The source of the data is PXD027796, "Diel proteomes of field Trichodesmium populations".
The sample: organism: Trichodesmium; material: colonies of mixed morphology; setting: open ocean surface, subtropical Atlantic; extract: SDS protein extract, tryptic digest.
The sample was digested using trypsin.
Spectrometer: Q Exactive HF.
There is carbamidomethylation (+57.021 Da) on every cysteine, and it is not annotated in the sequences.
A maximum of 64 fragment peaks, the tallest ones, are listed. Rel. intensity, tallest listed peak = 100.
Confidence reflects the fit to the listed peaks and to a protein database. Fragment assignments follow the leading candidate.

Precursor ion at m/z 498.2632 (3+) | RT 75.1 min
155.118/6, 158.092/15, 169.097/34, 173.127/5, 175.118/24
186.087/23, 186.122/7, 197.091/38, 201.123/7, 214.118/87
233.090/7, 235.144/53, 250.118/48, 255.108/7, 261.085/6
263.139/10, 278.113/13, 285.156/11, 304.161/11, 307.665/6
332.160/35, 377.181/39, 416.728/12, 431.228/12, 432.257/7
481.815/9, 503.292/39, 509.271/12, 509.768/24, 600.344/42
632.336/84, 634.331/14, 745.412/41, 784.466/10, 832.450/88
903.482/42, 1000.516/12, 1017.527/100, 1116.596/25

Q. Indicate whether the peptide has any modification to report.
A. No, none.

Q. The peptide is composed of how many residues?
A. 13 residues in total.

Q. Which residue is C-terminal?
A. R, that is, arginine.

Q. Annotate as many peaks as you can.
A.
* 175.118 = y1
* 304.161 = y2
* 432.257 = y3
* 503.292 = y4
* 632.336 = y5
* 745.412 = y6
* 832.450 = y7
* 416.728 = y7^2
* 903.482 = y8
* 1017.527 = y9
* 509.271 = y9^2
* 1116.596 = y10
* 214.118 = b2
* 377.181 = b3
* 158.092 = y1-NH3
* 307.665 = y5-H2O^2
* 197.091 = b2-NH3
* 186.122 = a2
* 173.127 = int SI-CO
* 186.087 = int NA
* 201.123 = int SI
* 235.144 = int YV-CO
* 250.118 = int NY-CO
* 263.139 = int YV
* 278.113 = int NY
* 285.156 = int VNA

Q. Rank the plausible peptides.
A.
  VNYVNASIEAKER - 99%

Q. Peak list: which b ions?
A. b2 and b3.

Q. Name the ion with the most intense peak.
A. m/z 1017.527 = y9; the last 9 residues (NASIEAKER), charge 1+.